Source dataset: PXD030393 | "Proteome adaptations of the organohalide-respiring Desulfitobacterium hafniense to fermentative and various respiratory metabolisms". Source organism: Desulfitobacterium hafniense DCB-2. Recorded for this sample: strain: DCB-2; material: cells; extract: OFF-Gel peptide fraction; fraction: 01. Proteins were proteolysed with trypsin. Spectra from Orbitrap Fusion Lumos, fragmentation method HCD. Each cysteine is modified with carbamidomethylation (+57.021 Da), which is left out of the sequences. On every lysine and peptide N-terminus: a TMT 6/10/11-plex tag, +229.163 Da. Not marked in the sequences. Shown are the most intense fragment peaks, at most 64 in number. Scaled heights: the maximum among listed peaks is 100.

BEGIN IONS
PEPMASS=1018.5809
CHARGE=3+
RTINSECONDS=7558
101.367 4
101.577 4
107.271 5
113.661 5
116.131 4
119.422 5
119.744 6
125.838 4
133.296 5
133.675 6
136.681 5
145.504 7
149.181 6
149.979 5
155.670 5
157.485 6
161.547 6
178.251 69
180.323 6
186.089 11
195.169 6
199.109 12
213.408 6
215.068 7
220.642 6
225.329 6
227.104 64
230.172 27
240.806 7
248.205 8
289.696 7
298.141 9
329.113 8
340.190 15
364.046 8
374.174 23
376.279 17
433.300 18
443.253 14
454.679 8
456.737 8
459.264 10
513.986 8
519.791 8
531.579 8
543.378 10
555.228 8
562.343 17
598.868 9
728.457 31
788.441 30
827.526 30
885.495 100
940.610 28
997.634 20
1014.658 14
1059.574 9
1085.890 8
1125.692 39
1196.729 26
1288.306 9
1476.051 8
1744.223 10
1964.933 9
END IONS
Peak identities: 376.279 [y1 +K]; 433.300 [y2 +G]; 562.343 [y3 +E]; 788.441 [y5 +PE]; 885.495 [y6 +P]; 443.253 [y6^2]; 543.378 [b3 +TIV]; 728.457 [b5 +QG]; 827.526 [b6 +V]; 940.610 [b7 +L]; 997.634 [b8 +G]; 1125.692 [b9 +Q]; 1196.729 [b10 +A]; 186.089 [internal QG]; 199.109 [internal PE-CO]; 227.104 [internal PE]; 298.141 [internal APE]; 340.190 [internal PEL]; 374.174 [internal FPE]; 230.172 [whole tag]
Matches:
1) TIVQGVLGQAPELFPEFLPPEEGK (99%)
Mods: only the fixed ones
Calculated monoisotopic mass: 3052.6891 Da
Explained intensity: 59%
Bond coverage: 12 of 23
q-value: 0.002
Neutral mass: 3052.721 Da
Stretches of unproven order: T1-V3, Q4-G5, P11-L18, P20-E21